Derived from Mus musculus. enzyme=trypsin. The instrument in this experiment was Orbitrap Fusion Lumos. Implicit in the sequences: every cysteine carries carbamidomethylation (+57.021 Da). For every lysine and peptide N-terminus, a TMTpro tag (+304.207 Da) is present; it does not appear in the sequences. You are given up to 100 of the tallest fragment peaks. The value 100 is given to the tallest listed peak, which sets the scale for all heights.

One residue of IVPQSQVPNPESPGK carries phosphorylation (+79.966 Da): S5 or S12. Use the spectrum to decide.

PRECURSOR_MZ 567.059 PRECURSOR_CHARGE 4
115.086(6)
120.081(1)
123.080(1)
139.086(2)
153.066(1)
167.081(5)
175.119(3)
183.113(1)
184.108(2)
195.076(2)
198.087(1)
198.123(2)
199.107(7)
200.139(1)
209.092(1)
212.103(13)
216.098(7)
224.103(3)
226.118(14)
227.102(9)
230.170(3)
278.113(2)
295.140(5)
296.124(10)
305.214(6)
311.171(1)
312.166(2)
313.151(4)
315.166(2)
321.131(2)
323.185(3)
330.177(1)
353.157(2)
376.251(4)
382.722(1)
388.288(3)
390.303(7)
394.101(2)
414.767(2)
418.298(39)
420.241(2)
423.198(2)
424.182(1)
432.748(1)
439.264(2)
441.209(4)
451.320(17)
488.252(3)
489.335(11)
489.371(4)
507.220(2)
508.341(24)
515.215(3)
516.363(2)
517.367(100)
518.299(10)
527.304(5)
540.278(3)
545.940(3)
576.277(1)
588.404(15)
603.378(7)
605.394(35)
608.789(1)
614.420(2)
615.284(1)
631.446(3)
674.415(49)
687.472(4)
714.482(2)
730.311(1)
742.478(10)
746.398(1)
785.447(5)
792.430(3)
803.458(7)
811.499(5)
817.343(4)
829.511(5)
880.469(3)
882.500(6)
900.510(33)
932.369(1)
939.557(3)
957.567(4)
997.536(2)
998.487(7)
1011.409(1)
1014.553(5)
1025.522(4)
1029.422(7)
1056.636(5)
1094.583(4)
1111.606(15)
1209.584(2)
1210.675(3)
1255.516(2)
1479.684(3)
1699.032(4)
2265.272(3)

Modification at S12 explains b5 at 829.511, y6 at 998.487 and b7 at 1056.636; modification at S5 does not. The modification is on S12: IVPQSQVPNPES[Phospho]PGK.

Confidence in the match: 99%
Assigned peaks: 517.367: b2 | 674.415: y4-H3PO4 | 418.298: b1 | 605.394: y3 | 900.510: y6-H3PO4 | 508.341: y2 | 451.320: y1 | 1111.606: y8-H3PO4 | 226.118: int PQ | 212.103: int PN | 742.478: b4 | 227.102: int PE | 216.098: int QS | 390.303: a1 | 803.458: y5-H3PO4 | 998.487: y6 | 199.107: int PE-CO | 305.214: whole tag | 829.511: b5 | 811.499: b5-H2O | 1056.636: b7 | 295.140: int PQS-H2O | 1014.553: y7-H3PO4 | 957.567: b6 | 313.151: int PQS | 441.209: int PQSQ | 489.371: a2 | 540.278: int PQSQV | 1210.675: y9-H3PO4 | 939.557: b6-H2O | 184.108: int PN-CO | 198.123: int PQ-CO | 394.101: int PES[Phospho] | 614.420: b3 | 1209.584: y8 | 315.166: int SQV | 714.482: a4 | 209.092: int PE-H2O | 311.171: int VPN | 198.087: int QS-H2O